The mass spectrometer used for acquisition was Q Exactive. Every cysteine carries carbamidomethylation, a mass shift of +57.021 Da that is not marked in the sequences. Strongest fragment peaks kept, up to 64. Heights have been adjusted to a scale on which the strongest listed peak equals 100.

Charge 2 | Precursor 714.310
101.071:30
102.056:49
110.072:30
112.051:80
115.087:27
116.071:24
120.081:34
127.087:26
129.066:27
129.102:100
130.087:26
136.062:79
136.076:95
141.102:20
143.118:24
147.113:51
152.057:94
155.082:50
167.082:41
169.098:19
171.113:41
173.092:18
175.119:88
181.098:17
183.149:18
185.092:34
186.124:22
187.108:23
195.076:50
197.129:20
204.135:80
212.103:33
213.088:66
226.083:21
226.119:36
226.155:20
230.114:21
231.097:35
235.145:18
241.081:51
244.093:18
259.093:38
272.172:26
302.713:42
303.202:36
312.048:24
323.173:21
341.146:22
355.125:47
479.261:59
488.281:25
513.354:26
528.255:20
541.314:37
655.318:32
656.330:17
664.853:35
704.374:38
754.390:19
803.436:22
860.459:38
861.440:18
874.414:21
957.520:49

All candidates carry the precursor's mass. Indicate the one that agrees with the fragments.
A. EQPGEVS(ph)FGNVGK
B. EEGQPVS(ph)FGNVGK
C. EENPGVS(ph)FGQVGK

Selected: C, EENPGVS(ph)FGQVGK.

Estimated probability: 99%
Fragment matches: 129.102 y1-H2O, 204.135 y2, 479.261 y10-H3PO4^2, 147.113 y1, 241.081 b2-H2O, 102.056 a1, 957.520 y10-H3PO4, 355.125 b3-H2O, 860.459 y9-H3PO4, 259.093 b2, 704.374 y7-H3PO4, 303.202 y3, 231.097 a2, 120.081 imm F, 101.071 imm Q, 130.087 y1-NH3, 488.281 y5, 187.108 y2-NH3, 341.146 int. ENP, 803.436 y8-H3PO4, 186.124 y2-H2O, 528.255 y10^2